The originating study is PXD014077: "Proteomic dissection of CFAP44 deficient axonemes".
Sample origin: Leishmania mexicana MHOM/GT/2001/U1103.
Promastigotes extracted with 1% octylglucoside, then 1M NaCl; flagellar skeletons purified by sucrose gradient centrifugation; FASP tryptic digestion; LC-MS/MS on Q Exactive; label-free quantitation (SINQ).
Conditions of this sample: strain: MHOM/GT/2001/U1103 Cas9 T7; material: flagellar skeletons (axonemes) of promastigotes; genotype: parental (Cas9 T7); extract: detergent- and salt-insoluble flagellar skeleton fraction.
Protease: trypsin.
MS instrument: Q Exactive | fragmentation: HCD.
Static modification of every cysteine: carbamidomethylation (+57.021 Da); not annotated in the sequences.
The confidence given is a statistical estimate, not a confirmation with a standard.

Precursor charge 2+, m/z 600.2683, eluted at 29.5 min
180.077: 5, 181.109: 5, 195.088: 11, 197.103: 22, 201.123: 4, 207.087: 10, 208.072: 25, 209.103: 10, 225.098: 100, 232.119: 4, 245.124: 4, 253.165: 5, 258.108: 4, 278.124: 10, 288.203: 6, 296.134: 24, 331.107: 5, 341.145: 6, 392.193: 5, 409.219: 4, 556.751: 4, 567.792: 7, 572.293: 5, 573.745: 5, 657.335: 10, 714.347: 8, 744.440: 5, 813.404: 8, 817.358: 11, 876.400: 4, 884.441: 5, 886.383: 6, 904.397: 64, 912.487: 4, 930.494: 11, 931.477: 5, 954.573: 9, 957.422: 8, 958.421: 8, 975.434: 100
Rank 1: SHASCTFFSR
ID confidence: 99%
Other contenders: none found
Modifications: only the fixed ones; Formula: C51H74N16O16S; Monoisotopic mass: 1198.5189 Da; Backbone bonds with an ion: 6 of 9; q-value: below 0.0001; From protein: Adenylate kinase (LMXM_13_1350, E9APF9); Protein positions: 136-145; Taxon: Leishmania mexicana; Neutral mass: 1198.522 Da; Order not fixed by the main ion series: T6-F7, F8-R10
Fragment matches: int(HA-CO) 181.109, a2 197.103, b2-H2O 207.087, int(HA) 209.103, b2 225.098, y2-NH3 245.124, b3-H2O 278.124, b3 296.134, y3-NH3 392.193, y3 409.219, y9²⁺ 556.751, y5 657.335, y6 817.358, y7-H2O 886.383, y7 904.397, y8-H2O 957.422, y8-H2O iso1 958.421, y8 975.434